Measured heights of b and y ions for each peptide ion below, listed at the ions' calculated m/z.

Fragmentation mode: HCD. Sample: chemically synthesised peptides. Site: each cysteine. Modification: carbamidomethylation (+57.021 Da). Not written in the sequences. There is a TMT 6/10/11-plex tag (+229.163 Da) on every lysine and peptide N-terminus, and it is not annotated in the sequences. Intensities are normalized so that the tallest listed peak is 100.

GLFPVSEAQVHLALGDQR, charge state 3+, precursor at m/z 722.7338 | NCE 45
175.119 = 20 [y1]
287.192 = 20 [b1]
303.178 = 100 [y2]
400.276 = 45 [b2]
475.226 = 2 [y4]
547.344 = 72 [b3]
588.310 = 3 [y5]
644.397 = 3 [b4]
659.347 = 9 [y6]
743.465 = 10 [b5]
772.431 = 7 [y7]
830.497 = 5 [b6]
909.490 = 4 [y8]
959.540 = 6 [b7]
1008.559 = 1 [y9]
1030.577 = 4 [b8]
1158.636 = 2 [b9]

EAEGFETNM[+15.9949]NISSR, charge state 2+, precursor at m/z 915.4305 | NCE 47
175.119 = 60 [y1]
262.151 = 20 [y2]
349.183 = 16 [y3]
359.213 = 100 [b1]
430.250 = 44 [b2]
462.267 = 13 [y4]
559.292 = 59 [b3]
576.310 = 17 [y5]
616.314 = 70 [b4]
763.382 = 39 [b5]
892.425 = 29 [b6]
993.473 = 5 [b7]
1107.516 = 7 [b8]

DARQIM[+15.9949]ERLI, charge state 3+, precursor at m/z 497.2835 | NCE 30
286.671 = 20 [b3++]
345.197 = 100 [b1]
573.327 = 100 [y9++]

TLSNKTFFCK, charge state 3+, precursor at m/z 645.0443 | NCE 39
331.218 = 15 [b1]
376.276 = 10 [y1]
444.302 = 6 [b2]
501.821 = 5 [b5++]
531.334 = 3 [b3]
536.306 = 8 [y2]
552.345 = 5 [b6++]
625.879 = 5 [b7++]
645.377 = 100 [b4]
683.375 = 7 [y3]
699.413 = 2 [b8++]
701.899 = 2 [y7++]
745.416 = 4 [y8++]
779.429 = 1 [b9++]
801.958 = 4 [y9++]
830.443 = 5 [y4]
931.491 = 4 [y5]

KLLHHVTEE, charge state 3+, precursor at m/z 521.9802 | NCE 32
148.060 = 8 [y1]
277.103 = 3 [y2]
294.218 = 2 [b1++]
350.760 = 2 [b2++]
378.151 = 8 [y3]
407.302 = 11 [b3++]
475.831 = 100 [b4++]
477.219 = 1 [y4]
544.361 = 66 [b5++]
593.895 = 19 [b6++]
614.278 = 2 [y5]
644.419 = 3 [b7++]
708.940 = 2 [b8++]
813.596 = 3 [b3]
950.655 = 5 [b4]

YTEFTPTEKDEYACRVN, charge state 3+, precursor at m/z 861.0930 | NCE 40
133.061 = 10 [y1]
232.129 = 4 [y2]
388.230 = 5 [y3]
393.234 = 70 [b1]
494.281 = 36 [b2]
548.261 = 7 [y4]
619.298 = 7 [y5]
623.324 = 100 [b3]
692.348 = 9 [y9++]
770.392 = 58 [b4]
778.424 = 6 [b9++]
782.361 = 15 [y6]
835.938 = 23 [b10++]
855.920 = 9 [y12++]
871.440 = 42 [b5]
900.459 = 15 [b11++]
906.443 = 3 [y13++]
911.404 = 37 [y7]
968.493 = 8 [b6]
981.990 = 10 [b12++]
1017.509 = 5 [b13++]
1026.431 = 8 [y8]
1069.540 = 3 [b7]
1097.524 = 5 [b14++]
1198.583 = 5 [b8]
1512.731 = 3 [y10]

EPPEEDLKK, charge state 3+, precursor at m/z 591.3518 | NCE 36
359.213 = 54 [b1]
367.270 = 3 [y2++]
376.276 = 14 [y1]
423.812 = 50 [y3++]
456.266 = 5 [b2]
481.326 = 7 [y4++]
545.847 = 10 [y5++]
610.369 = 5 [y6++]
658.895 = 21 [y7++]
682.361 = 4 [b4]
698.890 = 4 [b8++]
707.421 = 100 [y8++]
733.534 = 2 [y2]
811.404 = 3 [b5]
846.618 = 2 [y3]
926.430 = 14 [b6]
961.645 = 2 [y4]
1039.515 = 1 [b7]
1090.687 = 1 [y5]
1219.730 = 1 [y6]
1316.783 = 3 [y7]